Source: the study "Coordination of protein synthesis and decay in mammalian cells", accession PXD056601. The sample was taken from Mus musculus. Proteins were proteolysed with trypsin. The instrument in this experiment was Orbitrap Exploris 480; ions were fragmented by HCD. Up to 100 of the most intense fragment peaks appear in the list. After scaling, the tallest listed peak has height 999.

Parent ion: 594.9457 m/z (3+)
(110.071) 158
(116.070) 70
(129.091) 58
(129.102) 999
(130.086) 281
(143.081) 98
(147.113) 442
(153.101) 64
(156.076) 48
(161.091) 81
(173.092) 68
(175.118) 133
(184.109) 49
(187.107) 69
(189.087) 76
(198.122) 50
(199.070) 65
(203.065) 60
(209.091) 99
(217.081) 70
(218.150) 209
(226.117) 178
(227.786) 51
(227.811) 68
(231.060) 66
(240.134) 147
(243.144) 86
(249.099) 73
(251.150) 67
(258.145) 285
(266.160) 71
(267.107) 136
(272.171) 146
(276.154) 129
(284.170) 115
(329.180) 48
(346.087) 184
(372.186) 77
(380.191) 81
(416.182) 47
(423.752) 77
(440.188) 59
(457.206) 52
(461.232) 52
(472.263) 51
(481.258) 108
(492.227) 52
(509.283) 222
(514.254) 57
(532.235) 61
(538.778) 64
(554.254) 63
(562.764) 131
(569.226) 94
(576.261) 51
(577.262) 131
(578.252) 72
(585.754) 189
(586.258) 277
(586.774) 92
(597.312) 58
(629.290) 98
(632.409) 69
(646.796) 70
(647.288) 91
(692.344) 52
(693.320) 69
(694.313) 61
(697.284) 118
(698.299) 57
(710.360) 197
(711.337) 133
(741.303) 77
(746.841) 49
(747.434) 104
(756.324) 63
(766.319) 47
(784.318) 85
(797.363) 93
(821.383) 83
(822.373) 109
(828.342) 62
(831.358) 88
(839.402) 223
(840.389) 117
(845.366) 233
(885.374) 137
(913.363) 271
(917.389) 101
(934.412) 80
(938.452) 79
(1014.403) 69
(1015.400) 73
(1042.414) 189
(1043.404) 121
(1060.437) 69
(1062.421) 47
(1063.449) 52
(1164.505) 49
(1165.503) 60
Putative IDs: {"NKEAADTDVENSPQHK": "99%"}
Chemical formula: C72H115N23O30; Theoretical neutral mass: 1781.8180 Da; Matched intensity: 37%; Bond coverage: 10 of 15; Residues whose order the peaks leave open: N1-K2, T7-D8, N11-S12, P13-Q14
Ion assignments: {"147.113": "y1 +K", "284.170": "y2 +H", "509.283": "y4 +PQ", "710.360": "y6 +NS", "839.402": "y7 +E", "938.452": "y8 +V", "243.144": "b2 +NK", "372.186": "b3 +E", "514.254": "b5 +AA", "629.290": "b6 +D", "845.366": "b8 +TD", "129.102": "y1-H2O", "130.086": "y1-NH3", "266.160": "y2-H2O", "692.344": "y6-H2O", "693.320": "y6-NH3", "821.383": "y7-H2O", "822.373": "y7-NH3", "461.232": "y8-NH3^2", "226.117": "b2-NH3", "828.342": "b8-NH3", "585.754": "b11-NH3^2", "329.180": "KEA internal", "110.071": "imm(H)"}